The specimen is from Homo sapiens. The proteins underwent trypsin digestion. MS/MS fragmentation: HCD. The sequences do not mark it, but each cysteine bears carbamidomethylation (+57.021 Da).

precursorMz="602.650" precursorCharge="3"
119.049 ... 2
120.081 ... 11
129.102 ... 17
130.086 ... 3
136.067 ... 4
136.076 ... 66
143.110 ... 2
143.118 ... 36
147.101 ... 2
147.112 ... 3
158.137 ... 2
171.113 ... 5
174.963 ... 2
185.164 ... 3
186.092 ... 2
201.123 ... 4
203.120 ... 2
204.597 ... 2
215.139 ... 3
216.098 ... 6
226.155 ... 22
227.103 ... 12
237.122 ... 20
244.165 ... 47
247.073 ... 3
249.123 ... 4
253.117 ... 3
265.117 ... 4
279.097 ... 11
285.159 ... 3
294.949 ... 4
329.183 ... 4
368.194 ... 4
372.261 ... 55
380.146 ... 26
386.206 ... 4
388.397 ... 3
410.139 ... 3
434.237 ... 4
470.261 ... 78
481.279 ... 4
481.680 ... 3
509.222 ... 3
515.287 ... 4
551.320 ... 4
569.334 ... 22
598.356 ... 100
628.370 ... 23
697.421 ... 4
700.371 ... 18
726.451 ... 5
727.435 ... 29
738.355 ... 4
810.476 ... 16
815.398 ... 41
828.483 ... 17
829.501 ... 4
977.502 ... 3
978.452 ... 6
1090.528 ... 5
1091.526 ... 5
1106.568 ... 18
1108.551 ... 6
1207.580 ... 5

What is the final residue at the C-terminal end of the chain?
Lysine (K)

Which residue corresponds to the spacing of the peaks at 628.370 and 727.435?
The two peaks differ by 99.065; this matches valine (V), residue mass 99.068.

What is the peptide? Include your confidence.
KGIN[Deamidated]TLVTYDMVPEPK
Confidence: 99%
Next best: -

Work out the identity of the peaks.
ion	m/z
y_1	147.112
y_2	244.165
y_4	470.261
y_5	569.334
y_6	700.371
y_7	815.398
y_8	978.452
b_5	515.287
b_6	628.370
b_7	727.435
b_8	828.483
b_10	1106.568
y_1-H2O	129.102
y_1-NH3	130.086
y_2-H2O	226.155
y_5-H2O	551.320
b_8-H2O	810.476
int(GI-CO)	143.118
int(GI)	171.113
int(VT)	201.123
int(TL)	215.139
int(PE)	227.103
int(TY-CO)	237.122
int(DM)	247.073
int(TY)	265.117
int(YD)	279.097
int(TYD)	380.146
int(YDM)	410.139
immonium Y	136.076

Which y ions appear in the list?
y1, y2, y4, y5, y6, y7 and y8.

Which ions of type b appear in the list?
b5, b6, b7, b8 and b10.

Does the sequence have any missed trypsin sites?
Missed cleavage count: 1; located after K1.

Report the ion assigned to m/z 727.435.
Peak at m/z 727.435, assigned b_7: the first 7 residues (KGINTLV), charge 1+.